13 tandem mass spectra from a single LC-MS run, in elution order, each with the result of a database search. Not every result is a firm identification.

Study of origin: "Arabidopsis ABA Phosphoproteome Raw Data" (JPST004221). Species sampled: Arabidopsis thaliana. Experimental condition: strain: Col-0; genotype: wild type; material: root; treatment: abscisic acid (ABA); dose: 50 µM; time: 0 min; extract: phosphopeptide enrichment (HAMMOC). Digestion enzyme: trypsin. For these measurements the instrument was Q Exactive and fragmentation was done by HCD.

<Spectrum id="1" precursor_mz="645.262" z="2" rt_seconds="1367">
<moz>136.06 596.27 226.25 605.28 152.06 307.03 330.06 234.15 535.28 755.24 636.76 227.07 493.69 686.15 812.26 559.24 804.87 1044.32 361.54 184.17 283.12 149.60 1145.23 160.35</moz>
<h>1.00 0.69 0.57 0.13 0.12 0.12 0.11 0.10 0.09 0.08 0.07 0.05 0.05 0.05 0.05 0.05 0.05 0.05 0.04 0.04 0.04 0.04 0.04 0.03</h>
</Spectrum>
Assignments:
234.15	y2
535.28	y5
596.27	precursor-H3PO4^2
636.76	precursor-NH3^2
755.24	b6
812.26	b7
Sequence: S[Phospho]RNSDDGPFSK (low) / SRNS[Phospho]DDGPFSK (very low)

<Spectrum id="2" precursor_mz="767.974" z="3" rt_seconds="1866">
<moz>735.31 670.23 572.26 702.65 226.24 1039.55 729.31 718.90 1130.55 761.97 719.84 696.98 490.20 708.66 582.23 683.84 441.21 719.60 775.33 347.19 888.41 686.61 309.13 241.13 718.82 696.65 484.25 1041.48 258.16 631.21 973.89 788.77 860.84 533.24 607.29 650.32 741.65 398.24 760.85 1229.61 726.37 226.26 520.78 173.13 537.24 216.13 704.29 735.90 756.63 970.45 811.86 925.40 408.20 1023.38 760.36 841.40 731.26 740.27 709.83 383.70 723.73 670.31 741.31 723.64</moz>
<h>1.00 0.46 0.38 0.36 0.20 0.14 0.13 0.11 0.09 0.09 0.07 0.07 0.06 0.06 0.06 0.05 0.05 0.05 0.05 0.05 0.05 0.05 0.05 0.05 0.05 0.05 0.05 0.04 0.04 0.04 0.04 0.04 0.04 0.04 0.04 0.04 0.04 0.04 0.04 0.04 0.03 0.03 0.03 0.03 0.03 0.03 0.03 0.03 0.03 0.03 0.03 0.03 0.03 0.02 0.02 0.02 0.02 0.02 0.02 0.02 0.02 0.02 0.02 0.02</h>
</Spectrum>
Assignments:
241.13	b2-NH3
258.16	b2
347.19	y3
383.70	b7-H3PO4^2
441.21	b8-H3PO4^2
484.25	y4
490.20	b8^2
582.23	b10-H3PO4^2
631.21	b10^2
726.37	y6
731.26	b12^2
735.31	precursor-H3PO4^3
761.97	precursor-H2O^3
788.77	b13^2
841.40	y7
860.84	b15-H3PO4^2
970.45	y8
973.89	y17-H3PO4^2
1041.48	y9
Sequence: TRPGRES[Phospho]DS[Phospho]DAEDLEHAEK (very high)
Order not fixed by the main ion series: T1-R2, P3-D8, S9-D10, L14-E15, A17-K19

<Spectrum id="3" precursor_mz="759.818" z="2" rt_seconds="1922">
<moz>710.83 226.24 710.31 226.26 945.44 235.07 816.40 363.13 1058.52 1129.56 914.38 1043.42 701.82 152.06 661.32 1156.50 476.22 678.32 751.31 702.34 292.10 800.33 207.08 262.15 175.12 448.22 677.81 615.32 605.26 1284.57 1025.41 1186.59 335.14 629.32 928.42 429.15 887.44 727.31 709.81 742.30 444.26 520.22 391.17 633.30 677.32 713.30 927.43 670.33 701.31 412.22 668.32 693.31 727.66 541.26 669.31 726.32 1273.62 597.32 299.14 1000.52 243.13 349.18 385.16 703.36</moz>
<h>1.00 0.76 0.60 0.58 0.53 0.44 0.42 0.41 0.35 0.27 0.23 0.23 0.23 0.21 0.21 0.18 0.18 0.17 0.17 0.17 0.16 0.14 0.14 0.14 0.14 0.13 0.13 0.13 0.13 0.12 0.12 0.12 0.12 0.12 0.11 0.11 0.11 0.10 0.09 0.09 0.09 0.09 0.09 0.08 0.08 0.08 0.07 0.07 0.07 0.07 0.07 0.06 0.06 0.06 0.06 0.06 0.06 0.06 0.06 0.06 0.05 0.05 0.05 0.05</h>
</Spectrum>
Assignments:
175.12	y1
207.08	a2
235.07	b2
243.13	int LE
262.15	y2
292.10	b3
299.14	b4-CH4SO
335.14	a4
363.13	b4
412.22	b5-CH4SO
429.15	y3
444.26	y4-H3PO4
448.22	a5
476.22	b5
541.26	b6-CH4SO
605.26	b6
615.32	y6-H3PO4
710.83	precursor-H3PO4^2
713.30	y6
751.31	precursor-NH3^2
800.33	y7
816.40	y8-H3PO4
914.38	y8
945.44	y9-H3PO4
1025.41	y9-H2O
1043.42	y9
1058.52	y10-H3PO4
1129.56	y11-H3PO4
1156.50	y10
1186.59	y12-H3PO4
1273.62	y13-H3PO4
1284.57	y12
Sequence: M[Oxidation]SGALENSGNLS[Phospho]SR (high) / M[Oxidation]SGALENSGNLSS[Phospho]R (very low)
Order not fixed by the main ion series: M1-S2, G9-L11

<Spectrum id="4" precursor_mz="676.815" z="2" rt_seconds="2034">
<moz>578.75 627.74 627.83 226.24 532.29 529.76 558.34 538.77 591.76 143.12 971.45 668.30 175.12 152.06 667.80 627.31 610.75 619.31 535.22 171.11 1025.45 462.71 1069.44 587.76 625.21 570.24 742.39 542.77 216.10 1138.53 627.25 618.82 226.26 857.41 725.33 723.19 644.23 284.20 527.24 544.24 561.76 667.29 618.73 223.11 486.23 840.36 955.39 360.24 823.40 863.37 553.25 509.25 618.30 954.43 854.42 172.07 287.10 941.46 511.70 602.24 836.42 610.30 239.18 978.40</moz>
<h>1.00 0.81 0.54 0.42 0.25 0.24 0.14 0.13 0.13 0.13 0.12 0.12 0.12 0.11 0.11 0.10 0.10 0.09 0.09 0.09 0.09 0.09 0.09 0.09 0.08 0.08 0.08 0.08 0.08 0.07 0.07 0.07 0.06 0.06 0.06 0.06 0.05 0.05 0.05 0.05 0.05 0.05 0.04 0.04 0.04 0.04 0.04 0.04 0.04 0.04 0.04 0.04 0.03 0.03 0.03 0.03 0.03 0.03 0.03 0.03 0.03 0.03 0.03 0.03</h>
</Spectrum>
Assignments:
143.12	a2
171.11	b2
175.12	y1
284.20	b3
360.24	y3
486.23	y9-H3PO4^2
535.22	y9^2
542.77	y10-H3PO4^2
558.34	y5
591.76	y10^2
627.83	precursor-H3PO4^2
668.30	precursor-NH3^2
725.33	y6
742.39	y7-H3PO4
840.36	y7
857.41	y8-H3PO4
955.39	y8
971.45	y9-H3PO4
1069.44	y9
Sequence: GLLNDDS[Phospho]PTGKR (very high)
Order not fixed by the main ion series: G1-L2, P8-T9, G10-K11

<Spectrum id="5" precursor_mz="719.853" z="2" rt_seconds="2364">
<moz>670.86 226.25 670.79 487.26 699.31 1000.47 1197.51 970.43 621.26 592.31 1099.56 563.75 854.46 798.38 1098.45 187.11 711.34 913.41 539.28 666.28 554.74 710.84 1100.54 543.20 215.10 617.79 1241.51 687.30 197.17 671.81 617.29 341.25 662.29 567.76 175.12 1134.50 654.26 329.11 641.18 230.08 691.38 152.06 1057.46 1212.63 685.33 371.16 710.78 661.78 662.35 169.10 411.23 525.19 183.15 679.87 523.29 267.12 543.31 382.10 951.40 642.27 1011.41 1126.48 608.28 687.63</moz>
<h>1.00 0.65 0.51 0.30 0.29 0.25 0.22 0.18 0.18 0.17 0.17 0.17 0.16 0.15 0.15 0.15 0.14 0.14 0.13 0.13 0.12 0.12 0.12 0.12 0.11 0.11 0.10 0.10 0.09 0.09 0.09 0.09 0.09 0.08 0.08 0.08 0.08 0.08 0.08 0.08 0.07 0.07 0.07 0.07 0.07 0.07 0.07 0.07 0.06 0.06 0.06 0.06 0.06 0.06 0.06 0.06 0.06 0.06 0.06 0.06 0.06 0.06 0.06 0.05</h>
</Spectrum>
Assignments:
175.12	y1
341.25	b3
487.26	y4
543.31	b5
654.26	y5
670.86	precursor-H3PO4^2
685.33	y6-H3PO4
710.84	precursor-H2O^2
711.34	precursor-NH3^2
854.46	b8-H3PO4
1000.47	y9-H3PO4
1011.41	y8
1098.45	y9
1197.51	y10
1212.63	y11-H3PO4
Sequence: KIVSDLES[Phospho]PTNR (very high)
Order not fixed by the main ion series: K1-I2, L6-E7, P9-N11

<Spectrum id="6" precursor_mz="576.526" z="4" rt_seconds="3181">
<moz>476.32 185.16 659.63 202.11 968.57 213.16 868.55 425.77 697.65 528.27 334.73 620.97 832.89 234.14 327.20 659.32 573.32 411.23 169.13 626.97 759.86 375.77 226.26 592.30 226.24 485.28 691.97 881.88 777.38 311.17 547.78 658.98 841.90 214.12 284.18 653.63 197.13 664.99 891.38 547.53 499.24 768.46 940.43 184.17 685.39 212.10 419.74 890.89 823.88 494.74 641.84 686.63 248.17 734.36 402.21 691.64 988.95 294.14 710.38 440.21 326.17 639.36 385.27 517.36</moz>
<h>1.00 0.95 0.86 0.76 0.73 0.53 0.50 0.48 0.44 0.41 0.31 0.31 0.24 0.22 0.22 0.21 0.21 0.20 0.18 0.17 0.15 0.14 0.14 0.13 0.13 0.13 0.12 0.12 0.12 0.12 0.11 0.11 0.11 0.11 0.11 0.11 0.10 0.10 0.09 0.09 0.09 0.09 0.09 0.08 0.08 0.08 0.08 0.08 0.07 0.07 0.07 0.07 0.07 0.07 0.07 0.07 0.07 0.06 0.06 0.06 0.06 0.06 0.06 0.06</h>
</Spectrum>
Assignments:
185.16	a2
213.16	b2
234.14	y2
311.17	int VNP
326.17	int PVE
327.20	b3
411.23	y7-NH3^2
419.74	y7^2
440.21	int NPVE
573.32	y5
592.30	y10^2
641.84	y11^2
659.63	y17^3
697.65	y18^3
710.38	y6
777.38	y14-H3PO4^2
841.90	y15-H3PO4^2
881.88	y15-H2O^2
890.89	y15^2
940.43	y16^2
988.95	y17^2
Sequence: IVNPVES[Phospho]SDVETDKHPIESK (low) / IVNPVESS[Phospho]DVETDKHPIESK (low)

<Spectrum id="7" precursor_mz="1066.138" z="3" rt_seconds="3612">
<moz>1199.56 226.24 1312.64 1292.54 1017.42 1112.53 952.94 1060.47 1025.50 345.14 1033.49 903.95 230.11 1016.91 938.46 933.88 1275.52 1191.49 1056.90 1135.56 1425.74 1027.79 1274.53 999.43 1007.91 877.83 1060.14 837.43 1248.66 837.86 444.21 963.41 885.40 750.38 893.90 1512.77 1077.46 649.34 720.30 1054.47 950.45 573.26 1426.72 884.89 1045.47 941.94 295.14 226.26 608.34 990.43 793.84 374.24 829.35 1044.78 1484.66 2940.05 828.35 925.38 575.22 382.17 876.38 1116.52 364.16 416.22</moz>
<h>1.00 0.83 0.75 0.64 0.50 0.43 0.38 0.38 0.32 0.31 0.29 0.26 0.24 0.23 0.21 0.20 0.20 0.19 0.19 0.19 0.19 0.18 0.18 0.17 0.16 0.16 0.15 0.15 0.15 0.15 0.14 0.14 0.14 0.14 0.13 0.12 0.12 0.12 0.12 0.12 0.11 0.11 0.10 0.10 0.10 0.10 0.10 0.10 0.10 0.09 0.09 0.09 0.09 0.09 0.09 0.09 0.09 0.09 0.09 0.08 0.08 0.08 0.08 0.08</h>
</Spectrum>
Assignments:
230.11	b2
345.14	b3
374.24	y3
416.22	a4
444.21	b4
573.26	b5
649.34	y5
720.30	b6
750.38	y6
793.84	b14-H3PO4^2
837.43	y7
877.83	b15-NH3^2
893.90	b16-H3PO4^2
903.95	y17-H3PO4^2
933.88	b16-H2O^2
938.46	y8
950.45	b17-H3PO4^2
952.94	y17^2
963.41	b8
990.43	b17-H2O^2
999.43	b17^2
1025.50	y9
1033.49	precursor-H3PO4^3
1060.14	precursor-H2O^3
1060.47	y19^2
1077.46	b9
1112.53	y10
1135.56	y11-CH4SO
1191.49	b10
1199.56	y11
1274.53	b23^2
1275.52	b11-NH3
1292.54	b11
1312.64	y12
1425.74	y13
1512.77	y14
Sequence: TQDVEM[Oxidation]KDNNTPS[Phospho]QSIISSSTSTM[Oxidation]QNLK (very high)
Order not fixed by the main ion series: T1-Q2, K7-D8, P12-Q14, M24-Q25, N26-K28

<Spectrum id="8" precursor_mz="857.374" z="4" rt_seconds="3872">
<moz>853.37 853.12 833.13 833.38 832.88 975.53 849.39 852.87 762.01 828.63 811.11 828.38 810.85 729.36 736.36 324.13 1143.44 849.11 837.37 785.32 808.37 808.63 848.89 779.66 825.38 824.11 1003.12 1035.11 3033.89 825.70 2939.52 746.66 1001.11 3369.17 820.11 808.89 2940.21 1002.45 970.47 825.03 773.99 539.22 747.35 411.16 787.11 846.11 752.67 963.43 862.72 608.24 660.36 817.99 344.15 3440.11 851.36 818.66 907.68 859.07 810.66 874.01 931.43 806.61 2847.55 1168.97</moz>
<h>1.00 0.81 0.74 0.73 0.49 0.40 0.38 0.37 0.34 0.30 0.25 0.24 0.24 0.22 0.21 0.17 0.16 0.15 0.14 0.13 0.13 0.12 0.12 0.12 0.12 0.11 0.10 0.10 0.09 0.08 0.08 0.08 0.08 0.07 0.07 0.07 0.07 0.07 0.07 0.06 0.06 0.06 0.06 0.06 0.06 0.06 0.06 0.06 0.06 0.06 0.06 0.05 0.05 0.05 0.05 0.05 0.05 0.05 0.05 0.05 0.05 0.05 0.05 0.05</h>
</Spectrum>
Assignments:
324.13	b3
411.16	b4
539.22	b5
608.24	b6-H3PO4
660.36	y6
810.85	b16-H3PO4^2
817.99	b22^3
832.88	precursor-H3PO4^4
833.13	precursor-H3PO4^4 iso1
833.38	precursor-H3PO4^4 iso2
852.87	precursor-H2O^4
853.12	precursor-NH3^4
853.37	precursor-NH3^4 iso1
874.01	b24^3
963.43	y26^3
975.53	y9
1035.11	y28^3
Sequence: EGHSQS[Phospho]ESSVDGPNARESRPPS[Phospho]PAFATIAER (very low) / EGHSQSES[Phospho]SVDGPNARESRPPS[Phospho]PAFATIAER (very low) / EGHSQSESS[Phospho]VDGPNARESRPPS[Phospho]PAFATIAER (very low) / EGHSQSESSVDGPNARES[Phospho]RPPS[Phospho]PAFATIAER (very low)

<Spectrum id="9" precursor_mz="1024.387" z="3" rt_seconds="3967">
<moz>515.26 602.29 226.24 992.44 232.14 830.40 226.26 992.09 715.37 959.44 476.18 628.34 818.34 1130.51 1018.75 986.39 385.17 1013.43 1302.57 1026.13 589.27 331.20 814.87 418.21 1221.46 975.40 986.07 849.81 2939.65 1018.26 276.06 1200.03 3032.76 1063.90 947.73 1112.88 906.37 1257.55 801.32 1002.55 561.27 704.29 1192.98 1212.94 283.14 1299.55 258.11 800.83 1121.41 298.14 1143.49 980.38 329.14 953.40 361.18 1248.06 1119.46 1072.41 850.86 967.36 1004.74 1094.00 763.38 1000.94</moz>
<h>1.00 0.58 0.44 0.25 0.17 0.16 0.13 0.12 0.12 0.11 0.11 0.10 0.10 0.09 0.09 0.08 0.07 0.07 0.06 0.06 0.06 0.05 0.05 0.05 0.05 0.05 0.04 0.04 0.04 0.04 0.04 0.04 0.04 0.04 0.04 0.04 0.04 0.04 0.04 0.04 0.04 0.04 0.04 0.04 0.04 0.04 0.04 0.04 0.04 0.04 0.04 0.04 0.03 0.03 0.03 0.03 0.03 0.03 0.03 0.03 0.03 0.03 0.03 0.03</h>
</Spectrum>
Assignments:
232.14	y2
276.06	int DC[Carbamidomethyl]
298.14	b3-H2O
361.18	y3
418.21	y4
476.18	b4
515.26	y5
561.27	a5
589.27	b5
602.29	y6
704.29	b6
715.37	y7
800.83	y16-H3PO4^2
801.32	b7-NH3
818.34	b7
830.40	y8
849.81	y16^2
959.44	y9
1130.51	y11
1302.57	y13
Sequence: ISDC[Carbamidomethyl]IDNSS[Phospho]TTVS[Phospho]DNGDGNEDLSPGEGR (low) / ISDC[Carbamidomethyl]IDNS[Phospho]STTVS[Phospho]DNGDGNEDLSPGEGR (very low) / ISDC[Carbamidomethyl]IDNSST[Phospho]TVS[Phospho]DNGDGNEDLSPGEGR (very low) / ISDC[Carbamidomethyl]IDNSSTT[Phospho]VS[Phospho]DNGDGNEDLSPGEGR (very low)

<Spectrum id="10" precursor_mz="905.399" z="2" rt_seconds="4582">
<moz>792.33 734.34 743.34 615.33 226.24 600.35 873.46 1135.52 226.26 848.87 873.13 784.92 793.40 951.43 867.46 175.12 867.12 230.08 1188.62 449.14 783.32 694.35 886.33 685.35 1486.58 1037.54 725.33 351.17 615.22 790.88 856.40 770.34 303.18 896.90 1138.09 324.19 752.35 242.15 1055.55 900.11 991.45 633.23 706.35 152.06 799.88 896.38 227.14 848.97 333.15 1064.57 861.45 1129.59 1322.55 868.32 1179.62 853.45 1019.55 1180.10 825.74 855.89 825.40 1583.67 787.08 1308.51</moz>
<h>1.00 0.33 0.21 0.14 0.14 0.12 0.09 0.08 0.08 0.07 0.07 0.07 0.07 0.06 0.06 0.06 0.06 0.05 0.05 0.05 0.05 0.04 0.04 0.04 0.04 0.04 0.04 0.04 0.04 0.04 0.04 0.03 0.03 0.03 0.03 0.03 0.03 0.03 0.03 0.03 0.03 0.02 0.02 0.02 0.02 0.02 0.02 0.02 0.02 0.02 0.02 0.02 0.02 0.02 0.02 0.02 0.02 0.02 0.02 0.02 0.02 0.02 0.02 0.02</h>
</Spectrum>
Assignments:
175.12	y1
227.14	b2
242.15	int LQ
303.18	y2
324.19	b3
449.14	int PPSS[Phospho]
600.35	y5
633.23	int PPSS[Phospho]PS
743.34	y14-H3PO4^2
783.32	y14-H2O^2
792.33	y14^2
799.88	y15-H3PO4^2
848.87	y15^2
853.45	y8-H3PO4
856.40	precursor-H3PO4^2
896.38	precursor-H2O^2
951.43	y8
1037.54	y10-H3PO4
1135.52	y10
Sequence: [Acetyl]-ALPPSS[Phospho]PSPSS[Phospho]PSLQR (moderate) / [Acetyl]-ALPPS[Phospho]SPSPSS[Phospho]PSLQR (very low) / [Acetyl]-ALPPSS[Phospho]PSPS[Phospho]SPSLQR (very low)

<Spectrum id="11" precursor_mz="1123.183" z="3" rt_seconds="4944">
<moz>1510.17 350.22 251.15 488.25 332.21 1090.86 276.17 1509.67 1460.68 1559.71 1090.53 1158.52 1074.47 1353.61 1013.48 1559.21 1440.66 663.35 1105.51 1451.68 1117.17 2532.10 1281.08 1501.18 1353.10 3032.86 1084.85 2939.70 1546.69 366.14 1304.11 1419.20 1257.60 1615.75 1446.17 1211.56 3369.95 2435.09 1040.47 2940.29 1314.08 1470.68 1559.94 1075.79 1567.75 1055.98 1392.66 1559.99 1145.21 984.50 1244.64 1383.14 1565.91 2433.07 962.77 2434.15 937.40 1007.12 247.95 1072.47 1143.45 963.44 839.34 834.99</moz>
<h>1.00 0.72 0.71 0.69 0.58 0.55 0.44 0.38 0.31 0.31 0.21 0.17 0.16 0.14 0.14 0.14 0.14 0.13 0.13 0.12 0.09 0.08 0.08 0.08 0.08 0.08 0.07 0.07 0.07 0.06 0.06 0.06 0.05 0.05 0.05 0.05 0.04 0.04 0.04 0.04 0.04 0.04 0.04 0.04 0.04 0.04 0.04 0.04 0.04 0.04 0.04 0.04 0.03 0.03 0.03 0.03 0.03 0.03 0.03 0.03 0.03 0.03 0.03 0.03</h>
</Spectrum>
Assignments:
251.15	b2
276.17	y2
332.21	b3-H2O
350.22	b3
488.25	y4
663.35	b6
1013.48	y18^2
1055.98	b19^2
1090.53	precursor-H3PO4^3
1090.86	precursor-H3PO4^3 iso1
1105.51	b20^2
1117.17	precursor-H2O^3
1158.52	y10
1244.64	b12-H3PO4
1257.60	y11
1304.11	y24-H3PO4^2
1353.10	y24^2
1353.61	y24^2 iso1
1383.14	b25^2
1440.66	b26^2
1460.68	y27-H3PO4^2
1509.67	y27^2
1510.17	y27^2 iso1
1546.69	b28^2
1559.21	y28^2
1559.71	y28^2 iso1
1615.75	y29^2
Sequence: HLVPSEPS[Phospho]LQSSPAREEGEVPESELDPDTR (low) / HLVPSEPSLQSS[Phospho]PAREEGEVPESELDPDTR (very low) / HLVPSEPSLQS[Phospho]SPAREEGEVPESELDPDTR (very low)

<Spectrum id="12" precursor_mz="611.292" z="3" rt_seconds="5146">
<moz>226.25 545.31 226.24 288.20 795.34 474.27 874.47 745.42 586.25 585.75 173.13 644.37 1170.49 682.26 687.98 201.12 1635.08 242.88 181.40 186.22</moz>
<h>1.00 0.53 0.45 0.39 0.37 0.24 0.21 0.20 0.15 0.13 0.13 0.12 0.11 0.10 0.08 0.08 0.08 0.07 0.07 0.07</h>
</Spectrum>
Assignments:
173.13	int TV-CO
201.12	int TV
288.20	y2
474.27	y4
545.31	y5
585.75	b9-H2O^2
586.25	b9-H2O^2 iso1
644.37	y6
682.26	b5
745.42	y7
795.34	b6
874.47	y8
1170.49	b9-H2O
Sequence: TRS[Phospho]EQLYETVAADIR (moderate) / T[Phospho]RSEQLYETVAADIR (very low)

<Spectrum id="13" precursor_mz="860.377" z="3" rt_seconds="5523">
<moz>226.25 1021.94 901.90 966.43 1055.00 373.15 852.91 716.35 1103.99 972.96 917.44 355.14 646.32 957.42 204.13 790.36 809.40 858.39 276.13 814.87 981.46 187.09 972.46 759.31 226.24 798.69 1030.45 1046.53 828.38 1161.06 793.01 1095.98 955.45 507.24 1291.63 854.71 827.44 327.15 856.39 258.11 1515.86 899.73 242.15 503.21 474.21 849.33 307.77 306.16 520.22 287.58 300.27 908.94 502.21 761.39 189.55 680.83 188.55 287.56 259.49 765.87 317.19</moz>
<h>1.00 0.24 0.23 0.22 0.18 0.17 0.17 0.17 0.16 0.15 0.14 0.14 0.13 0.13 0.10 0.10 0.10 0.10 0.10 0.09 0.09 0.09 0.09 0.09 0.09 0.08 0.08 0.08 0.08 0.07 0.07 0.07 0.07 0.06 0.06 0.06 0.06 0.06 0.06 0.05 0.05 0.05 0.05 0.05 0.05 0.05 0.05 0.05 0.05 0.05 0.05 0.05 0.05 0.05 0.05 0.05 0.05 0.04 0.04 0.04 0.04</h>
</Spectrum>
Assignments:
204.13	y2
258.11	int QE
276.13	int FQ
355.14	b3-H2O
373.15	b3
502.21	b4-H2O
507.24	y5
520.22	b4
646.32	y12^2
680.83	y13-H3PO4^2
716.35	y14-H3PO4^2
759.31	b6-H2O
765.87	y15-H3PO4^2
790.36	y8
809.40	y16-H3PO4^2
814.87	y15^2
852.91	y17-H3PO4^2
854.71	precursor-NH3^3
858.39	y16^2
901.90	y17^2
917.44	y18-H3PO4^2
957.42	y18-H2O^2
966.43	y18^2
981.46	y19-H3PO4^2
1021.94	y19-NH3^2
1030.45	y19^2
1055.00	y20-H3PO4^2
1103.99	y20^2
1291.63	y12
Sequence: EGWFQESSVAS[Phospho]PTRFPGETSDGK (very high)
Order not fixed by the main ion series: E1-W3, V9-S11, P12-F15, P16-E18, T19-D21, G22-K23